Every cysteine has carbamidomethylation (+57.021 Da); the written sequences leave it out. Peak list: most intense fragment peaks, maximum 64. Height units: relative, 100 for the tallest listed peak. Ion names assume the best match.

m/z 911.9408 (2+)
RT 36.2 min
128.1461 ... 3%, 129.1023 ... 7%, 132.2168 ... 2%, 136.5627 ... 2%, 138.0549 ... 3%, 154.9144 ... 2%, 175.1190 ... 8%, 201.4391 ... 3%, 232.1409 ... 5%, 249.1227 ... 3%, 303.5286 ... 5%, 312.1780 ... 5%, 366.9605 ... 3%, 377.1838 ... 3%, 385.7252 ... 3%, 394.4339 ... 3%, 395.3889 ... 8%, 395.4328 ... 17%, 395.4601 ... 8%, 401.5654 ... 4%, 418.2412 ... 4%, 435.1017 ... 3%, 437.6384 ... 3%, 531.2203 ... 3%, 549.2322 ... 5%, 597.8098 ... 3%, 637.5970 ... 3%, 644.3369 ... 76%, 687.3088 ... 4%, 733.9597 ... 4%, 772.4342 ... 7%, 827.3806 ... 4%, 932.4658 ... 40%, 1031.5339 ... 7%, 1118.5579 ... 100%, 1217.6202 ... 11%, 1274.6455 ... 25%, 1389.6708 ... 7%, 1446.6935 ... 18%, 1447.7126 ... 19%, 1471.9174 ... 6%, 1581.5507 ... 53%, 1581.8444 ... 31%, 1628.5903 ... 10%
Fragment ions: 175.1190: y1, 232.1409: y2, 418.2412: y4, 644.3369: y6, 772.4342: y7, 932.4658: y8, 1031.5339: y9, 1118.5579: y10, 1217.6202: y11, 1274.6455: y12, 1389.6708: y13, 1446.6935: y14, 377.1838: b4, 549.2322: b6, 531.2203: b6-H2O, 687.3088: b8-H2O, 249.1227: FT internal
ID: AGFTGDGVSVCKPESVGR
Match probability: 99%
Chemical formula: C76H123N23O27S
Calculated monoisotopic mass: 1821.8679 Da
Error: -0.5 ppm
Intensity explained: 60%
Backbone bonds with an ion: 12 of 17
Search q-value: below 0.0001
Precursor neutral mass: 1821.867 Da

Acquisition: Biological source: Schistosoma mansoni. Recorded for this sample: material: esophageal fragment; time: adult, 45 days after mouse infection. Digestion: trypsin.